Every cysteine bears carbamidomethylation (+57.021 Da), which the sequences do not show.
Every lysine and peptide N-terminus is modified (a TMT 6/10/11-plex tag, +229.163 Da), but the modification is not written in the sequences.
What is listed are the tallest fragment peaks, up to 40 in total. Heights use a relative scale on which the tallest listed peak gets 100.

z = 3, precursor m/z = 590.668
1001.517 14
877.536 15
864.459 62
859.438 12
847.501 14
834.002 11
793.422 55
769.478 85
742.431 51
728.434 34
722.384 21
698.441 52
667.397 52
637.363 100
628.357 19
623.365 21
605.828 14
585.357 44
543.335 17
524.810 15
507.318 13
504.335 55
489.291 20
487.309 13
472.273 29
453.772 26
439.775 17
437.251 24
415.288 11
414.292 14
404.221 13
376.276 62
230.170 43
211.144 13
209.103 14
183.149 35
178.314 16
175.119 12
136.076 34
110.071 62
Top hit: NQLLAHAAAVDVYR, probability 0.99
Formula: C76[13C]4H129N22[15N]O22; Calculated monoisotopic mass: 1768.9787 Da; Share of listed intensity explained: 50%; Bond coverage: 9 of 13; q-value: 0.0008; Neutral mass: 1768.982 Da; Peptide ends: one end was not made by the enzyme; Order taken from the database: N1-Q2, A9-D11, V12-Y13
Peak annotations: {"110.071": "Imm-H", "136.076": "Imm-Y", "175.119": "y1", "209.103": "int(AH)", "230.170": "intact tag", "437.251": "y3", "453.772": "b6++", "472.273": "b2", "489.291": "b7++", "524.810": "b8++", "585.357": "b3", "698.441": "b4", "722.384": "y6", "769.478": "b5", "793.422": "y7", "864.459": "y8", "1001.517": "y9"}

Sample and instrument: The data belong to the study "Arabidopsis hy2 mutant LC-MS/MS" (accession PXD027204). The sample analysed here came from Arabidopsis thaliana. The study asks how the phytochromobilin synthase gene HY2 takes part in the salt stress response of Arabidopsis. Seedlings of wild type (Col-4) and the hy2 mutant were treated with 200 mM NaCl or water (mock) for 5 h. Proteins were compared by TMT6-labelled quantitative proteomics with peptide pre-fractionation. Recorded for this sample: strain: Col-4; material: seedlings; genotype: wild type; medium: half-strength Murashige and Skoog, 1% sucrose, agar; fraction: 5. Proteins were cut into peptides with trypsin. These are HCD spectra acquired on Orbitrap Fusion Lumos.